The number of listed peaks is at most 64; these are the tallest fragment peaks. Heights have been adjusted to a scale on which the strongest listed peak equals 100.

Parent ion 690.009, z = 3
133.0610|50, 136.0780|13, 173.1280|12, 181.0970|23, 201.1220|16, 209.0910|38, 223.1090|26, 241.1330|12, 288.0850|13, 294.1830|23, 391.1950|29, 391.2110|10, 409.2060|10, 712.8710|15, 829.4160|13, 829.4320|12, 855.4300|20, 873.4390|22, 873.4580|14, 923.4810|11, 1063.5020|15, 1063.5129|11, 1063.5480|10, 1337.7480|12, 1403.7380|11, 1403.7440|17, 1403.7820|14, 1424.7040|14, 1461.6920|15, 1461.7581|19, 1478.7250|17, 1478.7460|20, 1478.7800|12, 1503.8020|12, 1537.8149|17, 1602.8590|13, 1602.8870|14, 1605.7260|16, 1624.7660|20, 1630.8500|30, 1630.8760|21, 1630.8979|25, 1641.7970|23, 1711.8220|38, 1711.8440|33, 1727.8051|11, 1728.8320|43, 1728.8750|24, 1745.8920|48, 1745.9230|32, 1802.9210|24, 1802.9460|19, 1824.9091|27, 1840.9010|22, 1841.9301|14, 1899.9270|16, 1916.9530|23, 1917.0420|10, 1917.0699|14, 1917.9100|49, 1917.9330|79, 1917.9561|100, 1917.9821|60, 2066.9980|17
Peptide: EPLSYTRFSLARQVDGDN, 90%
Modified residues: none
Chemical formula: C89H138N26O31
Monoisotopic mass: 2067.0021 Da
Explained intensity: 39%
Bonds covered: 5 of 17
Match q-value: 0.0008
Source protein: Transferrin receptor protein 1 (TFRC, P02786)
Protein positions: 16-33
Species: Homo sapiens
Neutral mass: 2067.005 Da
Annotated peaks:
133.0610  y1
136.0780  imm. Y
209.0910  b2-H2O
288.0850  y3-NH3
391.2110  int(RFS)
409.2060  b4-H2O
829.4160  b7-H2O
873.4580  b15-H2O²⁺
1063.5129  b9-H2O
1403.7440  b12-H2O
1478.7250  y13
1624.7660  y14-NH3
1630.8760  b14-H2O
1641.7970  y14
1711.8220  y15-NH3
1728.8320  y15
1745.8920  b15-H2O
1802.9210  b16-H2O
1824.9091  y16-NH3
1841.9301  y16
1917.9561  b17-H2O

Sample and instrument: Source species: Homo sapiens. Recorded for this sample: run type: fraction series; strain: IHW09100; material: HLA-homozygous B lymphoblastoid cells; medium: RPMI with 15% fetal bovine serum and sodium pyruvate; extract: HLA-DQ-bound peptides (SPVL3 antibody affinity eluate); fraction: RP-HPLC fraction 21. The workflow contained no protease digestion step. The instrument was TripleTOF 5600.